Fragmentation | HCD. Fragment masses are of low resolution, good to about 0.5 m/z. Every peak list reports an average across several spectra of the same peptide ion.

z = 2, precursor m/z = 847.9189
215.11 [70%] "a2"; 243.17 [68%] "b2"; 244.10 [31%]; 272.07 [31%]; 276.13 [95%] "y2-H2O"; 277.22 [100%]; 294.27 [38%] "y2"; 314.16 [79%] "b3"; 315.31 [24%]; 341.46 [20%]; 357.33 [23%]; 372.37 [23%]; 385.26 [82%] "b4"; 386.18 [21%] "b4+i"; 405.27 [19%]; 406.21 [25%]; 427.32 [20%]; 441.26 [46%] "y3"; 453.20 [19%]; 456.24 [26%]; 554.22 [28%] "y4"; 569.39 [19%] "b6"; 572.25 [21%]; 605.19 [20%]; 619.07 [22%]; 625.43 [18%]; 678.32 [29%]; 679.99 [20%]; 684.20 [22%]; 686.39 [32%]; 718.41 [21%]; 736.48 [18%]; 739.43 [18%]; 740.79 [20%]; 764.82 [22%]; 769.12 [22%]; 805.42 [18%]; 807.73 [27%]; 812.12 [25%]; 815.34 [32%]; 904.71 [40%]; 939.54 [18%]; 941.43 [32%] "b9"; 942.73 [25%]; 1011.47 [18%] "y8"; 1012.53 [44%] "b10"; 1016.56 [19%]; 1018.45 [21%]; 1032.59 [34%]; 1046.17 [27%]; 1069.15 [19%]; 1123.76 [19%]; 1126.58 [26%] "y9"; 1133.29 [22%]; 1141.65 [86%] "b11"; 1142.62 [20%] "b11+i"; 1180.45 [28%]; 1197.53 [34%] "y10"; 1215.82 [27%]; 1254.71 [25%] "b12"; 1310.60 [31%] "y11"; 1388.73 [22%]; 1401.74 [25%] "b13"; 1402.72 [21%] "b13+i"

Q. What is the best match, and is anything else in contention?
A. IEAALADKEAELM[Oxidation]QF
Confidence in the match: almost certain, 99%

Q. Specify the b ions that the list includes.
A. b2, b3, b4, b6, b9, b10, b11, b12 and b13.

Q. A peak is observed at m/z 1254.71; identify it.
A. That peak, m/z 1254.71, is b12: the first 12 residues (IEAALADKEAEL), charge 1+.